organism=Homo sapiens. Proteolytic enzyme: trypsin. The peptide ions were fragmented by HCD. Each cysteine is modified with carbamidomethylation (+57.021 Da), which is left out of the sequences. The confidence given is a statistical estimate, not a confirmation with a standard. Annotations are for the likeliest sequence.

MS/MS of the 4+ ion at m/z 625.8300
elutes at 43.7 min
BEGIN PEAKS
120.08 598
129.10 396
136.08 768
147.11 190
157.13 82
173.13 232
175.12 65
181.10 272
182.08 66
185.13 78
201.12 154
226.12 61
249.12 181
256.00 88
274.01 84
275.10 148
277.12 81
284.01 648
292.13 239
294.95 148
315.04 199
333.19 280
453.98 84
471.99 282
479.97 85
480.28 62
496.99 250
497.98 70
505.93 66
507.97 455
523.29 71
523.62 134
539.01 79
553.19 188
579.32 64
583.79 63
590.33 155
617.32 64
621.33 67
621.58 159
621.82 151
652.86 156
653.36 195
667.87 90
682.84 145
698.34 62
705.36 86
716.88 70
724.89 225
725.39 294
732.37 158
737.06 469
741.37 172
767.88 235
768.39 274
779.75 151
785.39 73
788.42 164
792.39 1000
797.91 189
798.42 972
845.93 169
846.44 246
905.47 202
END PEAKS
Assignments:
y1 147.11
y2 333.19
y4 590.33
y5 705.36
y6 792.39
y7 905.47
y9++ 583.79
y18+++ 737.06
y19+++ 779.75
b2 292.13
b8++ 480.28
b11++ 667.87
b12++ 724.89
b13++ 798.42
b19+++ 785.39
y1-H2O 129.10
b2-NH3 275.10
precursor-H2O++++ 621.33
precursor-NH3++++ 621.58
int IS-CO 173.13
int IS 201.12
imm F 120.08
imm Y 136.08
b12++ iso1 725.39
Rank 1: YQGPRTKKDFINFISDKEWK
P(correct): 0.99
Modifications: none
Chemical formula: C116H174N30O32
Intensity explained: 53%
Source protein: Thioredoxin-related transmembrane protein 1 (TMX1, Q9H3N1)
Residues: 114-133
Protein's organism: Homo sapiens
Neutral mass: 2499.291 Da